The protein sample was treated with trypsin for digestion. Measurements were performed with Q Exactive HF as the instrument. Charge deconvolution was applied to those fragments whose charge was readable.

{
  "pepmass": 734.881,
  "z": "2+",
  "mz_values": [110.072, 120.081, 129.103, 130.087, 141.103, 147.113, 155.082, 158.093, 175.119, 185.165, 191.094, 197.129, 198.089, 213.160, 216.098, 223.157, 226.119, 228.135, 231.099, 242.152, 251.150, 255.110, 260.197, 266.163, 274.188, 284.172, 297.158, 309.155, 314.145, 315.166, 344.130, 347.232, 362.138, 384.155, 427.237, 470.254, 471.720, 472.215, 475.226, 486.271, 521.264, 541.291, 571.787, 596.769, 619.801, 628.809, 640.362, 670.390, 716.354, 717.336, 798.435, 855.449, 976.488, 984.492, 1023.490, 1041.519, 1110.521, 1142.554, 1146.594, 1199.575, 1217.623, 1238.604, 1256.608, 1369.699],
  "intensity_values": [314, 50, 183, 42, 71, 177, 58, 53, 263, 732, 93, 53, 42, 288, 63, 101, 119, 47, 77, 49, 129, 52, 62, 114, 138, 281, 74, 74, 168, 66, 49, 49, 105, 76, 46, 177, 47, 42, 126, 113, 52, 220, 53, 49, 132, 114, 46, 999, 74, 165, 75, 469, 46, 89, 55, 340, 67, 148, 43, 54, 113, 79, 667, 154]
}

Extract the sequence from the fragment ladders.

The precursor, m/z 734.881 with charge state 2+, has neutral mass 1467.747 Da.

Reading the y ions from the C-terminus, with water plus a proton (19.018) as the start:
y1 147.113: +128.095 = K
y2 284.172: +137.059 = H
y3 470.254: +186.082 = W
y4 541.291: +71.037 = A
y5 640.362: +99.071 = V
y7 798.435: +158.073 = possibly A + S, or G + T
y8 855.449: +57.014 = G
y9 984.492: +129.043 = E
y10 1041.519: +57.027 = G
y11 1142.554: +101.035 = T
y12 1199.575: +57.021 = G
y13 1256.608: +57.033 = G
y14 1369.699: +113.091 = L/I
Spacing between the final y ion and MH+: 99.06 = V

Putting the steps together: VLGGTGEG[158.073]VAWHK. This is not a full sequence. Read L as L or I.

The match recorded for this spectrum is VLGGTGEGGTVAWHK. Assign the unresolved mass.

158.073: GT, 158.069 by calculation
Calculated mass 1467.747 Da; observed 1467.747 Da.

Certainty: 99%
Labelled peaks: 110.072 = immonium H, 129.103 = y1-H2O, 130.087 = y1-NH3, 147.113 = y1, 185.165 = a2, 198.089 = int(GGT-H2O), 213.160 = b2, 216.098 = int(GGT), 228.135 = int(LGG), 266.163 = y2-H2O, 284.172 = y2, 315.166 = int(GGTV), 470.254 = y3, 521.264 = y10++, 541.291 = y4, 571.787 = y11++, 619.801 = y13-H2O++, 628.809 = y13++, 640.362 = y5, 798.435 = y7, 855.449 = y8, 984.492 = y9, 1023.490 = y10-H2O, 1041.519 = y10, 1142.554 = y11, 1199.575 = y12, 1238.604 = y13-H2O, 1256.608 = y13, 1369.699 = y14